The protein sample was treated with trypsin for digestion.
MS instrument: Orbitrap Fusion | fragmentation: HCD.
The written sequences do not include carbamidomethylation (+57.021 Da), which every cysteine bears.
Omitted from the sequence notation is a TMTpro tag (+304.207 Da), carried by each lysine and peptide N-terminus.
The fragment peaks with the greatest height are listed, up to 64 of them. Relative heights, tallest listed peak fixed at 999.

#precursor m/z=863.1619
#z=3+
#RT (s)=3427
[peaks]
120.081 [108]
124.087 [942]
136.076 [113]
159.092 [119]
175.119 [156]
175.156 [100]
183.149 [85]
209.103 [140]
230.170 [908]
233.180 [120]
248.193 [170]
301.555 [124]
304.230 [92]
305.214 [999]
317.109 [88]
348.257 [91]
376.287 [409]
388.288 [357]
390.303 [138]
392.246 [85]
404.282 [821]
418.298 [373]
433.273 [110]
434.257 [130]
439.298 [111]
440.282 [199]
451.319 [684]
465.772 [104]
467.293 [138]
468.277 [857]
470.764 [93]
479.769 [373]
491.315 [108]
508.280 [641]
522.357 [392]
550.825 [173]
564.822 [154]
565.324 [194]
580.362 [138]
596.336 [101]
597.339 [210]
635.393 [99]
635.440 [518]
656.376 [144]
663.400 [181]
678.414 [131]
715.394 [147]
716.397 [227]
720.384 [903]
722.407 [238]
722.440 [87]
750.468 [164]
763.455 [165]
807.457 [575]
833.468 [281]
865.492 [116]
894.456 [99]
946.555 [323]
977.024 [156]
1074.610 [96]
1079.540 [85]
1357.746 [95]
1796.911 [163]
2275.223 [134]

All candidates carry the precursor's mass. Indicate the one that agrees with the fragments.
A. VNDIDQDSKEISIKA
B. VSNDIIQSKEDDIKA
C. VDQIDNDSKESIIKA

Answer: B

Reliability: secure
What each peak is: 305.214 [whole tag]; 720.384 [b4]; 404.282 [b1]; 635.440 [y3]; 376.287 [a1]; 522.357 [y2]; 946.555 [b6]; 833.468 [b5]; 750.468 [y4]; 977.024 [b12²⁺]; 865.492 [y5]; 491.315 [b2]; 1074.610 [b7]; 317.109 [SND internal]